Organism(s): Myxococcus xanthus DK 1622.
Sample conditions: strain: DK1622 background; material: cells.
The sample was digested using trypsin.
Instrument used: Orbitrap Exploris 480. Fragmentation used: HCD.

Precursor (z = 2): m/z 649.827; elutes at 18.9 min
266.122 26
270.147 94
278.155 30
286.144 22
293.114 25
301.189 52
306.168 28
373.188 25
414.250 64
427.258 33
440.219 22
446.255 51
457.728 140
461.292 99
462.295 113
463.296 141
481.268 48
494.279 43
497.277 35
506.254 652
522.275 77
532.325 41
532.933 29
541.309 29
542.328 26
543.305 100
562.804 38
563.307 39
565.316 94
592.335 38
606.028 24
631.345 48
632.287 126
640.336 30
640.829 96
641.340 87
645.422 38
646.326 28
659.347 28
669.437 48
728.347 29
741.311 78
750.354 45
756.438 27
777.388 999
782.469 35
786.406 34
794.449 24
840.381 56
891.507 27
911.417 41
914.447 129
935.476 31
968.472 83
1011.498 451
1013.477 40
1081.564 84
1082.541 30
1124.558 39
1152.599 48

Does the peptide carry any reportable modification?
No reportable modification.

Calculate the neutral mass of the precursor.
Subtract 1.00728 from the m/z and multiply the result by 2: 1297.639 Da.

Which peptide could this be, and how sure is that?
SSIPHPDFTAAR - 0.99

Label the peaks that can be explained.
b3-H2O = 270.147 | y8++ = 457.728 | y9++ = 506.254 | b5 = 522.275 | y10++ = 562.804 | y10++ iso1 = 563.307 | y5 = 565.316 | parent-H2O++ = 640.829 | y7 = 777.388 | y8 = 914.447 | y9 = 1011.498

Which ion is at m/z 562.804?
Peak at m/z 562.804, assigned y10++: the last 10 residues (IPHPDFTAAR), charge 2+.

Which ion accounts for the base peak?
The ion at m/z 777.388 is y7, corresponding to the last 7 residues (PDFTAAR), charge 1+.